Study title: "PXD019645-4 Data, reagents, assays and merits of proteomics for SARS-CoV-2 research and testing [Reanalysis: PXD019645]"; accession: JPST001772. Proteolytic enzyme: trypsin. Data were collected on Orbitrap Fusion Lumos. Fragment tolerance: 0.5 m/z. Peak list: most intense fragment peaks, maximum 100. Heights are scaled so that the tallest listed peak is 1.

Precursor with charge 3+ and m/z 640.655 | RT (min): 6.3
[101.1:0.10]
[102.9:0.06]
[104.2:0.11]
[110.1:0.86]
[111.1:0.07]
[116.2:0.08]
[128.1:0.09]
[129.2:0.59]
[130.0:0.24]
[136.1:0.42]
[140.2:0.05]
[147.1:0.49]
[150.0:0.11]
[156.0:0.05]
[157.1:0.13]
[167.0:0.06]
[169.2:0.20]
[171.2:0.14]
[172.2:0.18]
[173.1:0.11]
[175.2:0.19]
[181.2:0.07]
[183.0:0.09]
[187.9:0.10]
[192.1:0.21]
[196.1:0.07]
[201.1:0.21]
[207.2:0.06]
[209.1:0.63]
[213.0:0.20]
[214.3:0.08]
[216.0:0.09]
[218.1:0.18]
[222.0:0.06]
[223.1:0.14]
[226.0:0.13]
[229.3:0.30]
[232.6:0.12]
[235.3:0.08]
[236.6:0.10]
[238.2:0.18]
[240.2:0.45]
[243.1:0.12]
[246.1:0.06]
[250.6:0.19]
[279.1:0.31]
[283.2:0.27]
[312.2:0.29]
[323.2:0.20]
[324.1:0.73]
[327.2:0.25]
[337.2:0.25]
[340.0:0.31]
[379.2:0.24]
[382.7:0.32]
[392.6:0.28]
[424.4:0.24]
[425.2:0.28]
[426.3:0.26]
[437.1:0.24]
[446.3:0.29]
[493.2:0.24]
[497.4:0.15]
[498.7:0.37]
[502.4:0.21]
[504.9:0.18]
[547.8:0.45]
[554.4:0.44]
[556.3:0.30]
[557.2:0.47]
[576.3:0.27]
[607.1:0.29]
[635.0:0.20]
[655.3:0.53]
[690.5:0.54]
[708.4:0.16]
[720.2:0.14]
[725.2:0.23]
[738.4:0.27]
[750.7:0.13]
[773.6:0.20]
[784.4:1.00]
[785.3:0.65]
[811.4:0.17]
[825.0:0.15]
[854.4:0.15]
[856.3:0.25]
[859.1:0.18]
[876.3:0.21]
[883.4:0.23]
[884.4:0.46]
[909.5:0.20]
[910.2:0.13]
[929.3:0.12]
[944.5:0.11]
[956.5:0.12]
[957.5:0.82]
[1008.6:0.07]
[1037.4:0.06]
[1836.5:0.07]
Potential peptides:
1. AHGISSQGNGQVEVMLHR, probability 0.99
Formula: C79H130N28O26S
Calculated mass: 1918.9432 Da
Share of listed intensity explained: 29%
Bonds covered: 11 of 17
Assignments: {"110.1": "imm. H", "175.2": "y1", "181.2": "a2", "209.1": "b2", "238.2": "a3", "312.2": "y2", "379.2": "b4", "392.6": "y6++", "425.2": "y3", "446.3": "b10-H2O++", "556.3": "y4", "635.0": "prec-H2O+++", "655.3": "y5", "738.4": "b8", "784.4": "y6", "785.3": "y6 iso1", "856.3": "y16++", "883.4": "y7", "909.5": "b10", "1037.4": "b11"}